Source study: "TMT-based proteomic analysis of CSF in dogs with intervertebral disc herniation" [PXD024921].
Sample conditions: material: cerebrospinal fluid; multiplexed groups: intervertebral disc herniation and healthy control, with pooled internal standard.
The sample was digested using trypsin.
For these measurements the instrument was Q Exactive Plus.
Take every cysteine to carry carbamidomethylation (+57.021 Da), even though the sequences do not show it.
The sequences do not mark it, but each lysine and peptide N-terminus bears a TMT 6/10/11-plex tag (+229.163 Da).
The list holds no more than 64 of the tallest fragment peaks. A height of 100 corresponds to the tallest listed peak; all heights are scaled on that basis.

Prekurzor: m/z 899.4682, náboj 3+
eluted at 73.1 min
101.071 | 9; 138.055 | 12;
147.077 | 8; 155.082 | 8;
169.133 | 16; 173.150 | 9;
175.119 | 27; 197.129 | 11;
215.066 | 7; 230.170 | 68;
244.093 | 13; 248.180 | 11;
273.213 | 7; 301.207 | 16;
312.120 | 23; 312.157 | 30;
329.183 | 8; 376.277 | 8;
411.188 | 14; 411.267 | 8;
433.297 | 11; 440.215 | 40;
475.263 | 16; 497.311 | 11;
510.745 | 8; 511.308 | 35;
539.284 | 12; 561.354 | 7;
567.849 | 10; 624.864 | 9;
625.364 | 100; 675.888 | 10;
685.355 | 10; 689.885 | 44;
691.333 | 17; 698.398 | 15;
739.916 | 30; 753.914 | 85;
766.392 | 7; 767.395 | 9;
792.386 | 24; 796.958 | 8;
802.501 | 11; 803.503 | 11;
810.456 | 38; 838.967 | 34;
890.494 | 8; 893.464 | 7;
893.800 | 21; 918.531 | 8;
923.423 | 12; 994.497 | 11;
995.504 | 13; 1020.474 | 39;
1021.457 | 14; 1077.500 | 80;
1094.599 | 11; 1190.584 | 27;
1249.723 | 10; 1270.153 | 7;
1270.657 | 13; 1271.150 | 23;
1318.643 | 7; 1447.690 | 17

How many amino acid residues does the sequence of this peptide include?
The peptide is 20 residues long.

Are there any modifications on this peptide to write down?
No.

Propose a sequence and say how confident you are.
AYKAELDEQLGPMTSETQAR (99%)

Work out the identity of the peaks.
175.119 y(1) | 475.263 y(4) | 691.333 y(6) | 792.386 y(7) | 923.423 y(8) | 1020.474 y(9) | 510.745 y(9)^2+ | 1077.500 y(10) | 1190.584 y(11) | 1318.643 y(12) | 1447.690 y(13) | 301.207 b(1) | 411.267 b(3)^2+ | 511.308 b(5)^2+ | 567.849 b(6)^2+ | 1249.723 b(7) | 625.364 b(7)^2+ | 689.885 b(8)^2+ | 753.914 b(9)^2+ | 810.456 b(10)^2+ | 838.967 b(11)^2+ | 273.213 a(1) | 893.464 prec-H2O^3+ | 893.800 prec-NH3^3+ | 155.082 internal GP | 101.071 imm. Q | 230.170 tag ion

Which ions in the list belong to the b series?
b1, b3, b5, b6, b7, b8, b9, b10 and b11.

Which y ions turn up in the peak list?
y1, y4, y6, y7, y8, y9, y10, y11, y12 and y13.